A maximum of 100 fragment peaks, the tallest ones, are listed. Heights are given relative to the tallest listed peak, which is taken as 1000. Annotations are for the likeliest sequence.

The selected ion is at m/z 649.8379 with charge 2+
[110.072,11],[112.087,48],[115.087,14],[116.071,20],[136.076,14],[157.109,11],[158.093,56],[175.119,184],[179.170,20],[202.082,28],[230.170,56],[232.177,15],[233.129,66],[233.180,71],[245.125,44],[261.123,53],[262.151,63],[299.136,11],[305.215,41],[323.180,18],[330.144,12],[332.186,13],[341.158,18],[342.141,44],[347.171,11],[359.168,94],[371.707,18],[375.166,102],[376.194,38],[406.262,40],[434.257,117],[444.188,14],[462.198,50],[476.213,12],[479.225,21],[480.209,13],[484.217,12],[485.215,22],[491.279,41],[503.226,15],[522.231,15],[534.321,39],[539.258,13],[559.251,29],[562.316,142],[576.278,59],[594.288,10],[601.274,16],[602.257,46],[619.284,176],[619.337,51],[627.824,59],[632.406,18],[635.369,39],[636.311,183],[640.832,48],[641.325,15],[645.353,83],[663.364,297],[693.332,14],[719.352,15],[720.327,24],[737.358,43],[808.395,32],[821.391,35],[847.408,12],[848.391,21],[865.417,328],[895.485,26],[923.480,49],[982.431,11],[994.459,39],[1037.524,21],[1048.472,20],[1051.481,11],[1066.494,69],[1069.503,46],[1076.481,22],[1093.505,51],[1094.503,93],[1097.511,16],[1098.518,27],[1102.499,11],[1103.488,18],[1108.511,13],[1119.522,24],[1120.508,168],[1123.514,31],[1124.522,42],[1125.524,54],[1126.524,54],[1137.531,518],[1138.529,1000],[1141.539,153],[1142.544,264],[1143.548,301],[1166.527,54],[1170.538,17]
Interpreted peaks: 175.119: y1 +R | 262.151: y2 +S | 376.194: y3 +N | 539.258: y4 +Y | 636.311: y5 +P | 737.358: y6 +T | 808.395: y7 +A | 865.417: y8 +G | 434.257: b1 +(tmtpro)-E | 491.279: b2 +G | 562.316: b3 +A | 663.364: b4 +T | 923.480: b6 +PY | 1037.524: b7 +N | 157.109: y1-H2O | 158.093: y1-NH3 | 245.125: y2-NH3 | 359.168: y3-NH3 | 522.231: y4-NH3 | 619.284: y5-NH3 | 719.352: y6-H2O | 720.327: y6-NH3 | 847.408: y8-H2O | 848.391: y8-NH3 | 645.353: b4-H2O | 406.262: a1 | 534.321: a3 | 635.369: a4 | 895.485: a6 | 640.832: parent-H2O²⁺ | 641.325: parent-NH3²⁺ | 375.166: internal PYN | 462.198: internal PYNS | 476.213: internal TPYN | 112.087: R-NH3 immonium | 136.076: Y immonium | 305.215: tag ion
Match: (tmtpro)-EGATPYNSR - 99%
Modifications: a TMTpro tag on the N-terminus; Chemical formula: C49[13C]7H88N14[15N]2O19; Calculated monoisotopic mass: 1297.6587 Da; Precursor mass error: +1.9 ppm; Explained intensity: 39%; Taxon: Homo sapiens; Residues the ladder does not order: none

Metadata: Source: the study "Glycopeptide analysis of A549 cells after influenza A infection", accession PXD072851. Host proteins cross-linked to influenza A haemagglutinin were knocked down by siRNA in A549 cells, and the effect on the host proteome and on haemagglutinin glycosylation after infection was measured. Full proteome and glycopeptide-enriched samples were TMT-labelled, pooled and pre-fractionated before LC-MS/MS; these runs are full-proteome fractions of one TMT set. Recorded for this sample: organism: Homo sapiens; influenza A virus; strain: A549; material: cells; fraction: F13. Proteins were subjected to digestion with trypsin. Fragmented using HCD.